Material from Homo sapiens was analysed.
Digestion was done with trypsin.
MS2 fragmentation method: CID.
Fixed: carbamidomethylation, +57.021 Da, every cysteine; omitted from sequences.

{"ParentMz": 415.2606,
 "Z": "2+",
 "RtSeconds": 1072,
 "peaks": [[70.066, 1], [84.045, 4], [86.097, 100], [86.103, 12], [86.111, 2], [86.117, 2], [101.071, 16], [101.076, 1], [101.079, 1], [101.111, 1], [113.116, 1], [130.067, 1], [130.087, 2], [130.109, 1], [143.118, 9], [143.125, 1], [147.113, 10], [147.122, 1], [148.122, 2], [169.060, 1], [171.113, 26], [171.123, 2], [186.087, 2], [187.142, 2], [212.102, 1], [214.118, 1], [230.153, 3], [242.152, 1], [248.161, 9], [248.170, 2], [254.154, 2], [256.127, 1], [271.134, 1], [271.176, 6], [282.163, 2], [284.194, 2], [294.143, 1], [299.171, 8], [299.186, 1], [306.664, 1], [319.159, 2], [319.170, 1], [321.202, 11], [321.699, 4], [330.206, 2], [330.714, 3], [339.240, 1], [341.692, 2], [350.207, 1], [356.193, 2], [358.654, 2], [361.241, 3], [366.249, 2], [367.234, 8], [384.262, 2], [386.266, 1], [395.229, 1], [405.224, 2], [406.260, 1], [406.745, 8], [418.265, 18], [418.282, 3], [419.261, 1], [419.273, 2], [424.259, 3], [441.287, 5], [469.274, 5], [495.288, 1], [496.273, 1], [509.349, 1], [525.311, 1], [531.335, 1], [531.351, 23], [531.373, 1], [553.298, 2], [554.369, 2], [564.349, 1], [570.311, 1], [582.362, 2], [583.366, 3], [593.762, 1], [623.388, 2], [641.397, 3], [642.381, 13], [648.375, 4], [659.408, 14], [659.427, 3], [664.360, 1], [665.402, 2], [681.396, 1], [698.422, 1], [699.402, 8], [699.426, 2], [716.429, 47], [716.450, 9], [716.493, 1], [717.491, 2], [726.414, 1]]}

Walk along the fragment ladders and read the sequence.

Precursor m/z 415.2606 at 2+ works out to 828.507 Da neutral mass.

The y ladder begins at 19.018 (water plus a proton) and is read from the C-terminus:
y1 147.113: +128.095 = K
y2 248.161: +101.048 = T
y3 361.241: +113.080 = L/I
y4 418.265: +57.024 = G
y5 531.351: +113.086 = L/I
y6 659.408: +128.057 = Q
y7 716.429: +57.021 = G
MH+ minus the last y ion: 113.08 = L/I

Stepping through the b ions from the N-terminus, beginning from a proton (1.007):
b2 171.113: +170.106 = tentatively A + V, or G + L/I, order unknown
b3 299.171: +128.058 = Q
b5 469.274: +170.103 = tentatively A + V, or G + L/I, order unknown
b6 582.362: +113.088 = L/I
Remaining mass between the last b ion and MH+ - H2O: 229.14 = tentatively K + T, order unknown

Peptide match LGQLGITK; calc. mass 828.507 Da. Caveat: nothing in these steps tells L from I.

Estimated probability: 0.99
Peak labels: 84.05: imm. Q-NH3, 86.10: imm. L/I, 101.07: imm. Q, 130.09: y1-NH3, 143.12: a2, 147.11: y1, 171.11: b2, 186.09: internal-GQ, 230.15: y2-H2O, 242.15: internal-QL, 248.16: y2, 271.18: a3, 284.19: internal-LGI, 299.17: b3, 321.20: y6-H2O++, 321.70: y6-NH3++, 330.21: y6++, 350.21: y7-NH3++, 356.19: internal-GQLG, 361.24: y3, 395.23: b4-NH3, 406.26: prec-H2O++, 406.75: prec-NH3++, 418.27: y4, 469.27: b5, 531.35: y5, 554.37: a6, 564.35: b6-H2O, 582.36: b6, 641.40: y6-H2O, 642.38: y6-NH3, 659.41: y6, 665.40: b7-H2O, 698.42: y7-H2O, 699.40: y7-NH3, 716.43: y7